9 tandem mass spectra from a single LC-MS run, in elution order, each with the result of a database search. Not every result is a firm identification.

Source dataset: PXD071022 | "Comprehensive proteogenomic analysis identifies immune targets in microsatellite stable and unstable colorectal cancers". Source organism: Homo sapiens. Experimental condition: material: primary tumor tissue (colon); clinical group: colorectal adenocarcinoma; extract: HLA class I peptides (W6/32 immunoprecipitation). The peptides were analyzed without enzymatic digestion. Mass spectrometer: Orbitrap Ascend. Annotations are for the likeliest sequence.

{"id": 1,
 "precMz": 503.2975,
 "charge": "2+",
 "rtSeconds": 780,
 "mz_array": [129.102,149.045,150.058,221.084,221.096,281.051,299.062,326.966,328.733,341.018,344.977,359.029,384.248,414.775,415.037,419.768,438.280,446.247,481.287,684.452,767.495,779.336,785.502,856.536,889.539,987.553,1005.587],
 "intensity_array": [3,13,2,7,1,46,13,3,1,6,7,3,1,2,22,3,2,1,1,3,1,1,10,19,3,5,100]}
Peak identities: 1005.587 [prec] | 856.536 [b8] | 785.502 [b7] | 419.768 [b8-H2O^2] | 684.452 [b6] | 150.058 [y1] | 221.096 [y2] | 767.495 [b7-H2O] | 384.248 [b7-H2O^2]
Match: AKRKTVTAM, high, 90%
Order not fixed by the main ion series: A1-V6

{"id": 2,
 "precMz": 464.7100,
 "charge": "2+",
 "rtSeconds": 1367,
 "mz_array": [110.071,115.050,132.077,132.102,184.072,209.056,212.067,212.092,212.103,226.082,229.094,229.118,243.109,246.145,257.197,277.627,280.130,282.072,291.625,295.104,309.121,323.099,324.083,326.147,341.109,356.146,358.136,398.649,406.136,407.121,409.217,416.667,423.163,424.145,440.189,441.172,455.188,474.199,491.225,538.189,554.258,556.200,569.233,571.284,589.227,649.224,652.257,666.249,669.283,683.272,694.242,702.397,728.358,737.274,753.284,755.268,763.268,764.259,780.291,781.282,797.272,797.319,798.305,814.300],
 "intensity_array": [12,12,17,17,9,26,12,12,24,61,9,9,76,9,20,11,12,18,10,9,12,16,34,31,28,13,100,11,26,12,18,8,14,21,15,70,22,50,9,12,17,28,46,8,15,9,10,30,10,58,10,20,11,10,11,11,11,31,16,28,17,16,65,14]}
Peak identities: 358.136 [b3] | 243.109 [b2] | 441.172 [int(DPNN)] | 226.082 [b2-NH3] | 683.272 [b6] | 569.233 [b5] | 326.147 [int(PNN)] | 666.249 [b6-NH3] | 341.109 [b3-NH3] | 455.188 [b4] | 554.258 [y5-NH3] | 132.102 [y1] | 780.291 [b7-NH3] | 797.319 [b7] | 440.189 [int(PNNN)] | 669.283 [y6-NH3] | 229.118 [y2-NH3] | 246.145 [y2] | 571.284 [y5]
Match: NQDPNNNL, very high, 99%
From protein: Homocysteine-responsive endoplasmic reticulum-resident ubiquitin-like domain member 1 protein (HERPUD1, Q15011)
Position in protein: 329-336
Taxon: Homo sapiens
Order not fixed by the main ion series: N1-Q2

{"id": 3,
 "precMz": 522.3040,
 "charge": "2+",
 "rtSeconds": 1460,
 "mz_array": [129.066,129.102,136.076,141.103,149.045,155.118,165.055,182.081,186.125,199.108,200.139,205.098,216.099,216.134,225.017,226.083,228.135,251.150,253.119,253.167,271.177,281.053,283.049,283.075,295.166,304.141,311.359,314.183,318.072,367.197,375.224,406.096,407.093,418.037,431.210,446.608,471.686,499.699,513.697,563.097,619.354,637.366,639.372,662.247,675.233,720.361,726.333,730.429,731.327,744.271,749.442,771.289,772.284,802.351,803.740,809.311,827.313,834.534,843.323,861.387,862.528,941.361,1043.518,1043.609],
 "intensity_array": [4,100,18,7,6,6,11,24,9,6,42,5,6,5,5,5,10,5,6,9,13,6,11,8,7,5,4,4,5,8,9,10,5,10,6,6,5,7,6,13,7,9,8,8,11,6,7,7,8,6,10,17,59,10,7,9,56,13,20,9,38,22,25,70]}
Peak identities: 1043.609 [prec] | 862.528 [b8] | 182.081 [y1] | 136.076 [Y immonium] | 834.534 [a8] | 749.442 [b7] | 186.125 [b2] | 375.224 [b7^2] | 295.166 [y2] | 730.429 [y6] | 314.183 [b3]
Match: GKQGKHILY, high, 85%; alternatively something else, very low, 15%
From protein: Sec1 family domain-containing protein 1 (SCFD1, Q8WVM8)
Position in protein: 613-621
Taxon: Homo sapiens
Order not fixed by the main ion series: G1-K2, G4-I7

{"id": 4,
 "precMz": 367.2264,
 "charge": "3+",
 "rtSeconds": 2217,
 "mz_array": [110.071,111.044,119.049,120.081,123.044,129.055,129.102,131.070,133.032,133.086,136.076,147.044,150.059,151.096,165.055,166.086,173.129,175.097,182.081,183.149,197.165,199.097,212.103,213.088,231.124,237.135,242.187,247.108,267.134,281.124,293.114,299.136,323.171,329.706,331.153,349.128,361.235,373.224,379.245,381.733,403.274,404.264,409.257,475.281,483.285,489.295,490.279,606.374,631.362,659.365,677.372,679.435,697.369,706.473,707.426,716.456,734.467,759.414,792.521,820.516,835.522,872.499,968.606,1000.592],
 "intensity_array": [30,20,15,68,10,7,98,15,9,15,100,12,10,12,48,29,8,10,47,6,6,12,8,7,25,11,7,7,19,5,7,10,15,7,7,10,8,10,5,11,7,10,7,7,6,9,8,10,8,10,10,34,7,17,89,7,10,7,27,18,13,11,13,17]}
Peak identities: 120.081 [F immonium] | 110.071 [H immonium] | 166.086 [y1] | 267.134 [y2] | 706.473 [a6] | 1000.592 [y8] | 872.499 [y7] | 734.467 [b6] | 631.362 [y5] | 716.456 [b6-H2O] | 759.414 [y6]
Match: VKIQKHVTF, very high, 99%
From protein: Tryptophan--tRNA ligase, cytoplasmic (WARS1, P23381)
Position in protein: 252-260
Taxon: Homo sapiens
Order not fixed by the main ion series: K5-H6

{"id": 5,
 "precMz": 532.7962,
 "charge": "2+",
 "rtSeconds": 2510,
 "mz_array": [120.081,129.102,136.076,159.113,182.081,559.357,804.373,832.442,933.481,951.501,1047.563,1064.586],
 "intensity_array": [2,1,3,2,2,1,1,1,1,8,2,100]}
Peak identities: 1064.586 [prec] | 136.076 [Y immonium] | 933.481 [b8] | 559.357 [y5] | 832.442 [b7]
Match: YARDGLRTL, high, 90%
From protein: Phospholipid-transporting ATPase VB (ATP10B, O94823)
Position in protein: 829-837
Taxon: Homo sapiens
Order not fixed by the main ion series: Y1-D4, G5-R7

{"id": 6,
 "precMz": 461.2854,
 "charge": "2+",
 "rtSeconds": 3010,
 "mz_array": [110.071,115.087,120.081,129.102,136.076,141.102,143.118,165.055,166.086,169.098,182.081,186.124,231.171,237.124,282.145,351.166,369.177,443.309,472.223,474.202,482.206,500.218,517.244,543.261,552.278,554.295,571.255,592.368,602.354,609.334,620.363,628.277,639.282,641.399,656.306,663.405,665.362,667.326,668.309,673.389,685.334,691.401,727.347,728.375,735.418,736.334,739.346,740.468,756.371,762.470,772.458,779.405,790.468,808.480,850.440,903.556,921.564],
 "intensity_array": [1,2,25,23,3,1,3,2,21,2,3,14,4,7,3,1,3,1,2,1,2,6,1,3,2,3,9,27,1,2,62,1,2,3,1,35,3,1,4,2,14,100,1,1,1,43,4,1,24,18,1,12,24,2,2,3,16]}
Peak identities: 691.401 [b7] | 620.363 [b6] | 663.405 [a7] | 592.368 [a6] | 790.468 [b8] | 762.470 [a8] | 921.564 [prec] | 231.171 [y2] | 143.118 [a2] | 673.389 [b7-H2O] | 772.458 [b8-H2O] | 110.071 [H immonium] | 602.354 [b6-H2O]
Match: GIRVGHAVL, moderate, 75%; alternatively something else, very low, 25%

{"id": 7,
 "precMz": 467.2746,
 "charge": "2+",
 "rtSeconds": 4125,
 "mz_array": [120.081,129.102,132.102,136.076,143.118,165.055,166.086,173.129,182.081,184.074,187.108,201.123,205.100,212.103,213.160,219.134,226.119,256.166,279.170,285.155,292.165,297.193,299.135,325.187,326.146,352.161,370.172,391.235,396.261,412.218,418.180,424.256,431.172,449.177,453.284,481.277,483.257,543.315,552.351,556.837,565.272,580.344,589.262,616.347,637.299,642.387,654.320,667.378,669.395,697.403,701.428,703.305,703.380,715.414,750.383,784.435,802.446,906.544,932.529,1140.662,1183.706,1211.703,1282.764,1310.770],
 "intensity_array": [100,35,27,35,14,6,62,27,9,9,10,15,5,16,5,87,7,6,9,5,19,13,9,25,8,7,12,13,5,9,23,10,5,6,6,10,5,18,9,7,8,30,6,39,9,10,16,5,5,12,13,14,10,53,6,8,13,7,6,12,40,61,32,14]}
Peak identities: 219.134 [y2] | 715.414 [b7] | 616.347 [b6] | 136.076 [Y immonium] | 132.102 [y1] | 325.187 [int(VPAG)] | 292.165 [b2] | 543.315 [y6] | 201.123 [y2-H2O] | 391.235 [b3] | 802.446 [b8] | 697.403 [b7-H2O] | 642.387 [y7] | 412.218 [int(PAGVS)] | 784.435 [b8-H2O] | 226.119 [int(PAG)] | 396.261 [int(KVPA)]
Match: YKVPAGVSL, very high, 99%
From protein: Polypeptide N-acetylgalactosaminyltransferase 10 (GALNT10, Q86SR1)
Position in protein: 378-386
Taxon: Homo sapiens
Order not fixed by the main ion series: Y1-K2, P4-G6

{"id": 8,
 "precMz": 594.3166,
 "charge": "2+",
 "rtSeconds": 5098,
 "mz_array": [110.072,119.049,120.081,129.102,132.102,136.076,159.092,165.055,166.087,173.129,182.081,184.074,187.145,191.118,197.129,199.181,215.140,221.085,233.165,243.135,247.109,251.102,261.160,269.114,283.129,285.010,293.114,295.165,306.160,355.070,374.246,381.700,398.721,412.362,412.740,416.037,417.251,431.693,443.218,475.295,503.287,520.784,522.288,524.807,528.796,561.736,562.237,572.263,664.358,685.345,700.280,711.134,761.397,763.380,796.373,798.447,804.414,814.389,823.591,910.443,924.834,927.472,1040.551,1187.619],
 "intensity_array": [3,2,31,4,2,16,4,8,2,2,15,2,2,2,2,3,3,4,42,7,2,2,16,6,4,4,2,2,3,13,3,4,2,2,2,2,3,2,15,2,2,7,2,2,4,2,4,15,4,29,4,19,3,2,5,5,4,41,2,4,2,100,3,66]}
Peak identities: 927.472 [y7] | 1187.619 [prec] | 233.165 [a2] | 814.389 [y6] | 120.081 [F immonium] | 685.345 [y5] | 261.160 [b2] | 572.263 [y4] | 443.218 [y3] | 243.135 [int(LE)] | 520.784 [y8^2] | 796.373 [y6-H2O] | 910.443 [y7-NH3] | 306.160 [y2] | 110.072 [H immonium] | 1040.551 [y8] | 374.246 [b3] | 215.140 [int(LE-CO)] | 503.287 [b4] | 475.295 [a4]
Match: FLLELEHRM, very high, 99%
From protein: Ephexin-1 (NGEF, Q8N5V2)
Position in protein: 331-339
Taxon: Homo sapiens
Order not fixed by the main ion series: R8-M9

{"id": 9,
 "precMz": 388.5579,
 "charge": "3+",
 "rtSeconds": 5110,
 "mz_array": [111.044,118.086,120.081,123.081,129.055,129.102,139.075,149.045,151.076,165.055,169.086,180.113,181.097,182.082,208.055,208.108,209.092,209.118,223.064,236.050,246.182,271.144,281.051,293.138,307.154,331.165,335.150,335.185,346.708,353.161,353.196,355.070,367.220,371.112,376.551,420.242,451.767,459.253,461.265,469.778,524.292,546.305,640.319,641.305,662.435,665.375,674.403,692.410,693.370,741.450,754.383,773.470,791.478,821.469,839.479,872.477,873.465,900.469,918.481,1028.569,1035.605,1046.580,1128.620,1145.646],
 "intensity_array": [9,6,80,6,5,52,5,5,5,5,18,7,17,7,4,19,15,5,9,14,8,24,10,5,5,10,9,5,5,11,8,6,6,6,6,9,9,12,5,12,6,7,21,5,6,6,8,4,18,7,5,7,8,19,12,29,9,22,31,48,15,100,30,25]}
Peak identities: 1046.580 [b8] | 120.081 [F immonium] | 1028.569 [b8-H2O] | 918.481 [b7] | 900.469 [b7-H2O] | 640.319 [b5-H2O] | 208.108 [b2-H2O] | 1035.605 [y8] | 209.092 [b2-NH3] | 469.778 [y7^2] | 246.182 [y2] | 791.478 [y6] | 546.305 [int(FERL)] | 773.470 [y6-H2O] | 662.435 [y5] | 118.086 [y1] | 641.305 [b5-NH3] | 754.383 [b6-NH3] | 461.265 [y7-NH3^2]
Match: QPFERLFKV, very high, 99%
From protein: E3 ubiquitin-protein ligase HUWE1 (HUWE1, Q7Z6Z7)
Position in protein: 625-633
Taxon: Homo sapiens
Order not fixed by the main ion series: R5-F7